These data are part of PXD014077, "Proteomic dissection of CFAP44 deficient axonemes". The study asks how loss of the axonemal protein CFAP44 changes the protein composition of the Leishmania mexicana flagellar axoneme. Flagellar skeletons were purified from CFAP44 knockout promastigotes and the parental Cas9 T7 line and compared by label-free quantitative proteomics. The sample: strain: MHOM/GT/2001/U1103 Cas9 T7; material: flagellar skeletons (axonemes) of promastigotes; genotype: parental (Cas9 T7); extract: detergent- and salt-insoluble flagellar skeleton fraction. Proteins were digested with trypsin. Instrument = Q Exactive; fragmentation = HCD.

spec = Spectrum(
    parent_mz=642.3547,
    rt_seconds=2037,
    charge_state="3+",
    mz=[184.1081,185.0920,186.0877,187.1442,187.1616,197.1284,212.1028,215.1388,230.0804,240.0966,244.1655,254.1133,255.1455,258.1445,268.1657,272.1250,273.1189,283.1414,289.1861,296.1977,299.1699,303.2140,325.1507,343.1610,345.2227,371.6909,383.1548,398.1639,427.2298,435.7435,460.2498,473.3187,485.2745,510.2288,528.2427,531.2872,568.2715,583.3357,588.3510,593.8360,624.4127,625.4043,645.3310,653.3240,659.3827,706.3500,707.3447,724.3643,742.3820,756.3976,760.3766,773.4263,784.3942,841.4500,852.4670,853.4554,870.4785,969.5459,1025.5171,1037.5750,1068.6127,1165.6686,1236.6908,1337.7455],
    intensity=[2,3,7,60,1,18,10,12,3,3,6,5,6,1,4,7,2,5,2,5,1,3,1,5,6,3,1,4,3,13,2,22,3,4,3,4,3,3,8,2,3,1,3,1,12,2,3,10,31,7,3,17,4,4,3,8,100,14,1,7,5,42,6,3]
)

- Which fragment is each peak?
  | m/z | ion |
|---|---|
| 303.2140 | y2 +RK |
| 473.3187 | y4 +AV |
| 588.3510 | y5 +D |
| 659.3827 | y6 +A |
| 773.4263 | y7 +N |
| 870.4785 | y8 +P |
| 435.7435 | y8++ |
| 969.5459 | y9 +V |
| 485.2745 | y9++ |
| 1068.6127 | y10 +V |
| 1165.6686 | y11 +P |
| 583.3357 | y11++ |
| 1236.6908 | y12 +A |
| 1337.7455 | y13 +T |
| 215.1388 | b2 +TI |
| 760.3766 | b8 |
| 756.3976 | y7-NH3 |
| 852.4670 | y8-H2O |
| 853.4554 | y8-NH3 |
| 427.2298 | y8-NH3++ |
| 197.1284 | b2-H2O |
| 187.1442 | a2 |
| 244.1655 | a3 |
| 184.1081 | int PN-CO |
| 186.0877 | int GQ |
| 212.1028 | int PN |
| 268.1657 | int APV |
| 273.1189 | int GQS |
| 283.1414 | int PNA |
| 296.1977 | int PVV |
| 299.1699 | int IGQ |
| 398.1639 | int PNAD |
| 568.2715 | int PNADAV |

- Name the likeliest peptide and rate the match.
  {"TIGQSTTAPVVPNADAVRK": "secure"}

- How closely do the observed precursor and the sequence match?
  theoretical_mz=642.3532; error=+2.3 ppm.